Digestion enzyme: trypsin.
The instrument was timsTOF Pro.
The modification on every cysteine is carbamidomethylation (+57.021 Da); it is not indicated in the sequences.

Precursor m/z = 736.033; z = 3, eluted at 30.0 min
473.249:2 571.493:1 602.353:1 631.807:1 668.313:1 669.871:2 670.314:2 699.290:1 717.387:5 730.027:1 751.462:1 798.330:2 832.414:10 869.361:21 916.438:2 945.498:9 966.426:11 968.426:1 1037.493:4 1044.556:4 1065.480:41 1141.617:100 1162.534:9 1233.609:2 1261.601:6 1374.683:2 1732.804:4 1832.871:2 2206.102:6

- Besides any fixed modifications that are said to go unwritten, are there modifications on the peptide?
  Negative.

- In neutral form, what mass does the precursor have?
  2205.077 Da, i.e. (m/z − 1.00728) × 3.

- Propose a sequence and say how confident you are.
  1. TSLHDDEAPVPVIDDQVISR - 0.99

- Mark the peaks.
  473.249: y8++ | 602.353: y5 | 717.387: y6 | 730.027: precursor-H2O+++ | 798.330: b7 | 832.414: y7 | 869.361: b8 | 916.438: b17++ | 945.498: y8 | 1037.493: a10 | 1044.556: y9 | 1065.480: b10 | 1141.617: y10 | 1162.534: b11 | 1233.609: a12 | 1261.601: b12 | 1374.683: b13 | 1732.804: b16 | 2206.102: precursor